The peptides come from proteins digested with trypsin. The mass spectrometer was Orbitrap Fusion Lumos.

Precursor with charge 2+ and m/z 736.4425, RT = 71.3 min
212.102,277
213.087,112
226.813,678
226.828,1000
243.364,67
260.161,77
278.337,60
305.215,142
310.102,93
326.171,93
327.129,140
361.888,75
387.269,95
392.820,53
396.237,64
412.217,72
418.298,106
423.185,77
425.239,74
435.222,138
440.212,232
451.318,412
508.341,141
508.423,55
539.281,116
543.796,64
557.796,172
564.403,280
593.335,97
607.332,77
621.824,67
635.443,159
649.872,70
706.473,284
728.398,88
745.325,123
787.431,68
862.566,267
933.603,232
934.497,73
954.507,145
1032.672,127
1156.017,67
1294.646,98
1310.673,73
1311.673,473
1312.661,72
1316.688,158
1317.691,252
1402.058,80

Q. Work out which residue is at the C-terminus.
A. Lysine, symbol K.

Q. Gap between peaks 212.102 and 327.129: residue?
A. The spacing of 115.027 matches aspartate (D), whose residue mass is 115.027.

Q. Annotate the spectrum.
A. 451.32 y1, 564.40 y2, 635.44 y3, 706.47 y4, 862.57 y6, 933.60 y7, 1032.67 y8, 212.10 b2, 327.13 b3, 440.21 b4, 539.28 b5, 310.10 b3-NH3, 423.19 b4-NH3, 412.22 a4, 326.17 internal-PDI, 425.24 internal-PDIV, 305.22 cleaved tag

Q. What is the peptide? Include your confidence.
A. NPDIVAGVAALK(+304.21)
Reliability: 0.99

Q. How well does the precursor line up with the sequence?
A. The calculated m/z is 736.4438, so the error is -1.8 ppm.

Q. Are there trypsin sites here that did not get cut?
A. There are none.

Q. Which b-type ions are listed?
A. b2, b3, b4 and b5.

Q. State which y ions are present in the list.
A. y1, y2, y3, y4, y6, y7 and y8.